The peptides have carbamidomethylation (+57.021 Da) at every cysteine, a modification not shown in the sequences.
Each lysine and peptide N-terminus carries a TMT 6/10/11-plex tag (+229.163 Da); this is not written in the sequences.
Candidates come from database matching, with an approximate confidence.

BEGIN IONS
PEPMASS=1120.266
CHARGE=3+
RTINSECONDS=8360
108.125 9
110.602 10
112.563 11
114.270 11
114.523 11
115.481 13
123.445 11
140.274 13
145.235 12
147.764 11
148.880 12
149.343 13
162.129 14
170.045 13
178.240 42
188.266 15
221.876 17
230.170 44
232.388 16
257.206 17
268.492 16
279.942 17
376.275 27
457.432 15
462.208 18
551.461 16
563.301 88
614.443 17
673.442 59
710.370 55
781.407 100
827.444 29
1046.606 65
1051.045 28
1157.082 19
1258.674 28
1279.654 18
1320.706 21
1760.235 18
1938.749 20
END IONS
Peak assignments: tag ion = 230.170, y1 = 376.275, b3 = 563.301, y4 = 673.442, b4 = 710.370, b5 = 781.407, int(PEQKD) = 827.444, y7 = 1046.606, b15^2 = 1051.045, b17^2 = 1157.082, y9 = 1258.674
Assignment: AFDFAPPEAVPEQKDPDPEFPTVK - high
Formula: C148[13C]12H239N30[15N]3O45
Theoretical neutral mass: 3357.7741 Da
Bonds covered: 7 of 23
Source protein: Phosphoglucomutase 2 (PGM2, A0ABI7YVM4)
Residues: 269-292
Taxon: Felis catus

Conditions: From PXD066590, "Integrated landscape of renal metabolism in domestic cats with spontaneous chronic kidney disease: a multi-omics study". Organism of origin: Felis catus. Sample conditions: material: kidney cortex. Proteins were subjected to digestion with trypsin. The instrument was Orbitrap Fusion Lumos.